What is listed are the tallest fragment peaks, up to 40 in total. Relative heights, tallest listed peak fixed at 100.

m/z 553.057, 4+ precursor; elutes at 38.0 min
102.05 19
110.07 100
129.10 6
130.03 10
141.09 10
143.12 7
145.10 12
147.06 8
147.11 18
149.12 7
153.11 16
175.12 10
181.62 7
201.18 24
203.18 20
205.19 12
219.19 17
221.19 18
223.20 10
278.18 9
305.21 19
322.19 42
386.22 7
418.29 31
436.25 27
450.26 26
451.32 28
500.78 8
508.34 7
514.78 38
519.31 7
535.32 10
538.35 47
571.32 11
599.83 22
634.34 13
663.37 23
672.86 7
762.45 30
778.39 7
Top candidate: (itraq8)-MVQVHELGC(pam)EGISK(itraq8) (35%); alternatively anything else (65%)
Fragment assignments: E immonium (102.05), H immonium (110.07), b1 (436.25), b5++ (450.26), y1 (451.32), b6++ (514.78), b2 (535.32), y2 (538.35), b7++ (571.32), b8++ (599.83), b3 (663.37), b4 (762.45)

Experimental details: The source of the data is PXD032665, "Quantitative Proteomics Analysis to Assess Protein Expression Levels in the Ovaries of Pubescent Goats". Biological source: Capra hircus. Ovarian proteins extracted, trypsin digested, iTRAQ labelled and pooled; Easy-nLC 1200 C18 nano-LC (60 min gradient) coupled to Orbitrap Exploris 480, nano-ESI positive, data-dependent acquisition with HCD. Sample conditions: strain: Anhui white goat; material: ovary; itraq mix: prepubertal and pubertal ovaries. Digestion of the proteins employed trypsin.